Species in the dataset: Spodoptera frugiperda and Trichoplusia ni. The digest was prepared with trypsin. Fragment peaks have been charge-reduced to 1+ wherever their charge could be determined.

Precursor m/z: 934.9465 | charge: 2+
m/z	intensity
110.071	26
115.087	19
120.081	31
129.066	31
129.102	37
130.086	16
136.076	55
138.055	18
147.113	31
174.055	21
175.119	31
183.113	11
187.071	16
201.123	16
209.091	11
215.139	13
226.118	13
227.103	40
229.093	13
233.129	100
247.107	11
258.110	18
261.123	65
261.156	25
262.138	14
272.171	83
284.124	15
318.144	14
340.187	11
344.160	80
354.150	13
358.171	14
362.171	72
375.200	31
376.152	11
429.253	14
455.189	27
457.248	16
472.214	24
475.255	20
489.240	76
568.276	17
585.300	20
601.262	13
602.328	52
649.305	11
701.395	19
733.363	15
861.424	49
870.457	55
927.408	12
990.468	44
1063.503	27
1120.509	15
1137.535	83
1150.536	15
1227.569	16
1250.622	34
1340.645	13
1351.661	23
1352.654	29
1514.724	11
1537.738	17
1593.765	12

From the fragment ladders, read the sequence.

Precursor neutral mass is 1867.878 Da (m/z 934.9465, charge state 2+).

y ions, from the C-terminus, starting at water plus a proton (19.018):
y1 147.113: +128.095 = K
y2 261.156: +114.043 = N
y3 375.200: +114.044 = N
y4 489.240: +114.040 = N
y5 602.328: +113.088 = L/I
y6 701.395: +99.067 = V
y7 861.424: +160.029 = C(+57.02)
y8 990.468: +129.044 = E
y9 1137.535: +147.067 = F
y10 1250.622: +113.087 = L/I
y11 1351.661: +101.039 = T
y12 1514.724: +163.063 = Y
Mass difference, last y ion to MH+: 354.16 = a gap that this step does not resolve

b-ion series, N-terminus onward, starting at 1.007 (a proton):
b ion 129.066: +128.059 = a gap that could be Q, or A + G
b ion 258.110: +129.044 = E

From b 258.110, y 1514.724 and the neutral mass: 97.06 = P

That gives [128.059 Da]EPYTLFEC(cam)VLNNNK; these steps do not settle the rest. Each L may be isoleucine.

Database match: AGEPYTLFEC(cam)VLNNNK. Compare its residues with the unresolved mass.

- AG: calculated 128.059, observed 128.059
Calculated mass 1867.877 Da; observed 1867.878 Da.

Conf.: 0.99
Labelled peaks: 147.11 y(1) | 261.16 y(2) | 375.20 y(3) | 489.24 y(4) | 602.33 y(5) | 701.40 y(6) | 861.42 y(7) | 990.47 y(8) | 1137.54 y(9) | 1250.62 y(10) | 1351.66 y(11) | 1514.72 y(12) | 129.07 b(2) | 258.11 b(3) | 129.10 y(1)-H2O | 130.09 y(1)-NH3 | 358.17 y(3)-NH3 | 472.21 y(4)-NH3 | 585.30 y(5)-NH3 | 1120.51 y(9)-NH3 | 1593.77 y(13)-H2O | 601.26 b(6)-H2O | 187.07 internal-GE | 209.09 internal-EP-H2O | 215.14 internal-TL | 227.10 internal-EP | 229.09 internal-NN | 233.13 internal-PY-CO | 261.12 internal-PY | 284.12 internal-GEP | 344.16 internal-PYT-H2O | 362.17 internal-PYT | 475.26 internal-PYTL | 120.08 imm F | 136.08 imm Y | 1352.65 y(11) M+1